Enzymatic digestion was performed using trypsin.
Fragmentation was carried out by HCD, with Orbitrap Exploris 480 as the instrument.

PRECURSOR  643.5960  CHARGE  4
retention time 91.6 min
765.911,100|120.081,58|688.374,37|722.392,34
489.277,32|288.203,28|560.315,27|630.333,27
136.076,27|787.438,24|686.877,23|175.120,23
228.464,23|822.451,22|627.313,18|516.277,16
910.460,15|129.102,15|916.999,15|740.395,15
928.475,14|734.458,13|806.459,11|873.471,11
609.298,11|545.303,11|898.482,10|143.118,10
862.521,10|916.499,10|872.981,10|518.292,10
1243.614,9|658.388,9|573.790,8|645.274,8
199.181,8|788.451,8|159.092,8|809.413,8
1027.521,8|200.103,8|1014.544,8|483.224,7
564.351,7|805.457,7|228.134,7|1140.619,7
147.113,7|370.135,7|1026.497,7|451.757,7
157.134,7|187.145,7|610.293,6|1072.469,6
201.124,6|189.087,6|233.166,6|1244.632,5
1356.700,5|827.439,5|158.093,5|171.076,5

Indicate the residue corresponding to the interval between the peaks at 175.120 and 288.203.
The spacing comes out at 113.083. That corresponds to leucine or isoleucine (L/I), residue mass 113.084.

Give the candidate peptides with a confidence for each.
KENGPTLSTISALLDELRDTELR
Confidence in the match: secure

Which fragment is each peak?
175.120 y_1, 288.203 y_2, 518.292 y_4, 451.757 y_7++, 516.277 y_8++, 573.790 y_9++, 630.333 y_10++, 686.877 y_11++, 722.392 y_12++, 765.911 y_13++, 822.451 y_14++, 872.981 y_15++, 916.499 y_16++, 627.313 b_6, 740.395 b_7, 827.439 b_8, 928.475 b_9, 158.093 y_1-NH3, 1014.544 y_18-H2O++, 609.298 b_6-H2O, 610.293 b_6-NH3, 809.413 b_8-H2O, 910.460 b_9-H2O, 171.076 internal ST-H2O, 189.087 internal ST, 201.124 internal LS, 916.999 y_16++ isotope